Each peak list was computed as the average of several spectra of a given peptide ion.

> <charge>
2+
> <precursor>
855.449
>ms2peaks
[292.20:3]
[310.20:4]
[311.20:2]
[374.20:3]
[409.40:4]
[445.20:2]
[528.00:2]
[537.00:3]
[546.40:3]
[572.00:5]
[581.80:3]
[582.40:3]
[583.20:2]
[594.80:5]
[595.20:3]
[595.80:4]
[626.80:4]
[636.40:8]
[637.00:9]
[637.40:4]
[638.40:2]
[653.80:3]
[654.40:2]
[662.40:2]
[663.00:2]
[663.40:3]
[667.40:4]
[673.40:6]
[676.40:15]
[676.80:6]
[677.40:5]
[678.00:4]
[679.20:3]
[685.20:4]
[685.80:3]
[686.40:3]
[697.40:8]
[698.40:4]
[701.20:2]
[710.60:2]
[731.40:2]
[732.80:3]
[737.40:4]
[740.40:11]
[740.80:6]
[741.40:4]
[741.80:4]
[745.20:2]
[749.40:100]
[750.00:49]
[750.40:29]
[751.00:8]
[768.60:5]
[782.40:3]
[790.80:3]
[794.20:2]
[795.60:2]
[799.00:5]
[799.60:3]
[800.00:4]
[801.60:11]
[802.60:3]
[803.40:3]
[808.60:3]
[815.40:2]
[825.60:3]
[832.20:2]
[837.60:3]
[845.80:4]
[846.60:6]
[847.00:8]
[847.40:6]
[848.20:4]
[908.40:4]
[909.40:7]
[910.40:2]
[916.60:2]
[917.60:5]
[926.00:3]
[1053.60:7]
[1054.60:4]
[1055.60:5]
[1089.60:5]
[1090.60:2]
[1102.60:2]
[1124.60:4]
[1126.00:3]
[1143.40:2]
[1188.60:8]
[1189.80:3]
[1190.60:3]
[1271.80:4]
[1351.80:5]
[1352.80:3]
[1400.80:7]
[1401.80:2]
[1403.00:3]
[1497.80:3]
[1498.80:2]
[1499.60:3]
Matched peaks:
* 409.40 = y3 +VYK
* 673.40 = y5 +TY
* 801.60 = y6 +K
* 916.60 = y7 +D
* 1053.60 = y8 +H
* 1124.60 = y9 +A
* 1271.80 = y10 +F
* 1497.80 = y12 +PE
* 749.40 = y12++
* 909.40 = b8
* 740.40 = y12-H2O++
* 802.60 = y6 isotope
* 910.40 = b8 isotope
* 1054.60 = y8 isotope
* 1498.80 = y12 isotope
ID: LVPEFAHDKTYVYK (99%)
Modified residues: none; Chemical formula: C82H120N18O22; Bonds covered: 8 of 13

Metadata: The sample material stems from Danio rerio. The peptide ions were fragmented by CID. Fragments were measured at unit resolution, so match them within 0.5 m/z.